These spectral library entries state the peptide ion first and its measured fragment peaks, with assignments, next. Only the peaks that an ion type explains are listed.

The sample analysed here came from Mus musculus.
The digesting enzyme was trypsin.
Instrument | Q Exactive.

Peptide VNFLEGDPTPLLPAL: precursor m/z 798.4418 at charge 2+
[120.081,18] [immonium F]
[141.102,22] [int PA-28]
[169.097,62] [int PA]
[183.150,15] [int PL-28]
[199.107,3] [int PT]
[203.140,12] [y2]
[211.144,14] [int PL]
[214.119,10] [b2]
[233.166,5] [int FL-28]
[261.160,3] [int FL]
[282.181,4] [y3-18]
[300.192,100] [y3]
[324.228,12] [int PLL]
[361.187,14] [b3]
[409.247,4] [int PTPL]
[413.277,4] [y4]
[522.329,4] [int PTPLL]
[775.362,12] [b7]
[955.449,5] [b9-18]
[973.466,11] [b9]
[1183.590,6] [b11]
Assignment confidence: firm, 99%

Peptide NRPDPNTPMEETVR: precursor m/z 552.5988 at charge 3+
[175.119,13] [y1]
[201.107,13] [int PM-28]
[212.103,12] [int PN]
[229.100,3] [int PM]
[254.124,11] [b2-17]
[271.151,14] [b2]
[274.187,2] [y2]
[290.645,2] [b5(2+)]
[347.667,3] [b6(2+)]
[375.235,7] [y3]
[389.185,4] [b7-18(2+)]
[398.191,11] [b7(2+)]
[431.210,52] [y7(2+)]
[472.729,10] [y8-18(2+)]
[483.231,74] [b4]
[504.279,19] [y4]
[546.597,9] [p-18(3+)]
[580.285,18] [b5]
[615.311,3] [y5-18]
[633.320,47] [y5]
[694.326,56] [b6]
[764.362,51] [y6]
[767.377,13] [a7]
[777.364,9] [b7-18]
[795.369,25] [b7]
[861.413,100] [y7]
[962.460,7] [y8]
Assignment confidence: firm, 99%

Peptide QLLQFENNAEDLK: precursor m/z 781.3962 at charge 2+
[120.081,11] [immonium F]
[129.102,20] [y1-18]
[130.086,13] [y1-17]
[147.113,28] [y1]
[214.155,94] [a2]
[224.139,22] [b2-18]
[242.150,100] [b2]
[260.196,34] [y2]
[338.207,25] [b3-17]
[355.233,49] [b3]
[375.224,22] [y3]
[466.267,15] [b4-17]
[504.268,12] [y4]
[575.303,10] [y5]
[595.278,13] [y10-18(2+)]
[689.345,13] [y6]
[772.393,50] [p-18(2+)]
[803.392,32] [y7]
[932.433,43] [y8]
[1079.500,92] [y9]
[1190.540,31] [y10-17]
[1207.560,38] [y10]
[1284.590,15] [b11-18]
[1320.650,49] [y11]
Assignment confidence: firm, 99%